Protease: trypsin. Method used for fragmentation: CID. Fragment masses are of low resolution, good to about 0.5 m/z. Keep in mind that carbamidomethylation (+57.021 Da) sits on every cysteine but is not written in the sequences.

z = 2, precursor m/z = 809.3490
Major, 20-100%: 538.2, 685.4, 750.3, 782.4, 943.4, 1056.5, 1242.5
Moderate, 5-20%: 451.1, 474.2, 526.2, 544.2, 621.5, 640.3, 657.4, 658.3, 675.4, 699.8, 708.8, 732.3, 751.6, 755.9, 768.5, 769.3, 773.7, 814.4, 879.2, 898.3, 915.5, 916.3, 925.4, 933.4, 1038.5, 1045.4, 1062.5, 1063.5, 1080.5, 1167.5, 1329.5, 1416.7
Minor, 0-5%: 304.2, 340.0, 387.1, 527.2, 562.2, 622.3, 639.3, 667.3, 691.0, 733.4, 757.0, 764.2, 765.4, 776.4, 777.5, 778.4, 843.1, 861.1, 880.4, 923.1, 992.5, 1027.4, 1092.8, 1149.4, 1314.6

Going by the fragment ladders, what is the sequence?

For the precursor at m/z 809.3490 in charge state 2+, the neutral mass is 1616.683 Da.

y ladder, starting at 19.018 for water plus a proton, read from the C-terminus:
y2 304.2: +285.2 = maybe E + R, or V + W; order not shown
y3 451.1: +146.9 = tentatively F, or M(+15.99)
y4 538.2: +87.1 = S
y5 685.4: +147.2 = F
y6 814.4: +129.0 = E
y7 943.4: +129.0 = E
y8 1056.5: +113.1 = L/I
y9 1242.5: +186.0 = W
y10 1329.5: +87.0 = S
y11 1416.7: +87.2 = S
Between the last y ion and the whole peptide (MH+): 201.0 = maybe N + S; order not shown

Start at 1.007 (a proton) and follow the b series from the N-terminus:
b? 562.2: +561.2 = an open gap
b? 675.4: +113.2 = L/I
b? 933.4: +258.0 = tentatively E + E
b? 1080.5: +147.1 = F
b? 1167.5: +87.0 = S
b? 1314.6: +147.1 = tentatively F, or M(+15.99)
Step from the last b ion to MH+ less water: 285.1 = maybe E + R, or V + W; order not shown

The steps fix {201.0}SSWLEEFS{147.1}{285.2}, where a mass stands for residues that they leave open. L = Leu or Ile.

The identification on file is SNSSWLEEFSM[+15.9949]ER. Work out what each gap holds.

SN weighs 201.075, for the gap of 201.0.
M[+15.9949] weighs 147.035, for the gap of 147.1.
ER weighs 285.144, for the gap of 285.2.
Whole peptide: calculated 1616.678 Da, measured 1616.683.

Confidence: 99%
Peaks accounted for: 304.2 y2, 451.1 y3, 538.2 y4, 685.4 y5, 814.4 y6, 943.4 y7, 1056.5 y8, 1242.5 y9, 1329.5 y10, 1416.7 y11, 708.8 y11(2+), 562.2 b5, 675.4 b6, 933.4 b8, 1080.5 b9, 1167.5 b10, 1314.6 b11, 667.3 y5-H2O, 925.4 y7-H2O, 1038.5 y8-H2O, 544.2 b5-H2O, 657.4 b6-H2O, 1062.5 b9-H2O, 1149.4 b10-H2O, 776.4 a7